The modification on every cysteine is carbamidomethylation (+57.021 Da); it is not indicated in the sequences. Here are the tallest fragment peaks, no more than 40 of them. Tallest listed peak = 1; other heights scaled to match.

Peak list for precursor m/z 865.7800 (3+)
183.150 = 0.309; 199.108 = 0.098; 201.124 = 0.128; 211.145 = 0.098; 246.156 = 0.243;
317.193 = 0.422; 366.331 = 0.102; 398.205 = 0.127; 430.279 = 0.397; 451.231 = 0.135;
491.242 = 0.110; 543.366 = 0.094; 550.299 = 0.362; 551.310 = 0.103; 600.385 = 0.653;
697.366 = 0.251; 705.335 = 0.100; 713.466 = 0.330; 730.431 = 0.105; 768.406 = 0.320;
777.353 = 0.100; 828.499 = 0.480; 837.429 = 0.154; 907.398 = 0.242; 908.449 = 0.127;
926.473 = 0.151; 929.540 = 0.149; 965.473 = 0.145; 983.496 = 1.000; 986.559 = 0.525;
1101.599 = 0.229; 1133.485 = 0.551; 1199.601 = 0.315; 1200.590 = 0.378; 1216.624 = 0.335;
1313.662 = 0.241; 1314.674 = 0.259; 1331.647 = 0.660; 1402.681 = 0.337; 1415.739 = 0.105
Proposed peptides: {"EALHVFASAGPLADDDGTDLGLLAAR": 0.90}
Elemental formula: C113H179N31O39; Precursor error: +7.9 ppm; Matched intensity: 74%; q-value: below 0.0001
Peak labels:
y2: 246.16
y3: 317.19
y4: 430.28
y5: 543.37
y6: 600.39
y7: 713.47
y8: 828.50
y9: 929.54
y10: 986.56
y11: 1101.60
y12: 1216.62
y13: 1331.65
y14: 1402.68
b4: 451.23
b5: 550.30
b6: 697.37
b7: 768.41
b9: 926.47
b10: 983.50
y12-NH3: 1199.60
b8-H2O: 837.43
b10-H2O: 965.47
internal-PL-CO: 183.15
internal-PL: 211.15

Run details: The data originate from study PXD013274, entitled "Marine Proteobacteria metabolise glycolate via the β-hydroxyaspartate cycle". Organism(s): Paracoccus denitrificans PD1222. Sample details: strain: PD1222; material: cells; time: mid-exponential phase; extract: SDS lysate, tryptic peptides (SP3). Digestion of the proteins employed trypsin. These spectra were measured on Q Exactive.